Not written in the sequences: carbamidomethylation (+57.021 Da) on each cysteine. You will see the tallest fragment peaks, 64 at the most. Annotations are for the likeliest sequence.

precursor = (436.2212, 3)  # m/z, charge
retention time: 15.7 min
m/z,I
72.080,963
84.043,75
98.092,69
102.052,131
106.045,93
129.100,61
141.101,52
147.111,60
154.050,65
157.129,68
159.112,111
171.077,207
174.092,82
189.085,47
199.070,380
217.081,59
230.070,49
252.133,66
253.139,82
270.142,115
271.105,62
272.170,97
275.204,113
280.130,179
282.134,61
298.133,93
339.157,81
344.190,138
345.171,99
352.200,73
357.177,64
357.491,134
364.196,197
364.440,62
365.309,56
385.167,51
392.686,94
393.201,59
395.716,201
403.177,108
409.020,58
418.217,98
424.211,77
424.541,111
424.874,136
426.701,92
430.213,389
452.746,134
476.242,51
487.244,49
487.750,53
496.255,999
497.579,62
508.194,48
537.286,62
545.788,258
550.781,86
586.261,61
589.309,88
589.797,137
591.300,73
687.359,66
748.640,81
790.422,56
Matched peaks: [(147.111, "y1+"), (345.171, "y6++"), (452.746, "y8++"), (496.255, "y9++"), (545.788, "y10++"), (364.196, "y10+++"), (589.309, "y11++"), (217.081, "b2+"), (403.177, "b4+"), (129.100, "y1-H2O+"), (487.244, "y9-H2O++"), (487.750, "y9-NH3++"), (537.286, "y10-NH3++"), (199.070, "b2-H2O+"), (298.133, "b3-H2O+"), (385.167, "b4-H2O+"), (393.201, "b8-NH3++"), (189.085, "a2+"), (430.213, "precursor-H2O+++"), (72.080, "Imm-V"), (84.043, "Imm-E-H2O")]
Likeliest peptide: ESVSKSLADENK
Match probability: 0.95
Formula: C53H91N15O23; Mass error: +0.4 ppm; Cleavages seen: 6 of 11; Order not fixed by the main ion series: K5-S6, L7-N11

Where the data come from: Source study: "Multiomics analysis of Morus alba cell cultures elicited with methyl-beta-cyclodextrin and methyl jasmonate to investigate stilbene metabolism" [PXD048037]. Origin (species): Morus alba. Conditions of this sample: material: suspension culture cells; extract: total protein, phenol extraction, tryptic digest; time: 72 h. Proteolytic enzyme: trypsin. Tandem mass spectra were obtained on 6550 iFunnel Q-TOF LC/MS by means of CID fragmentation.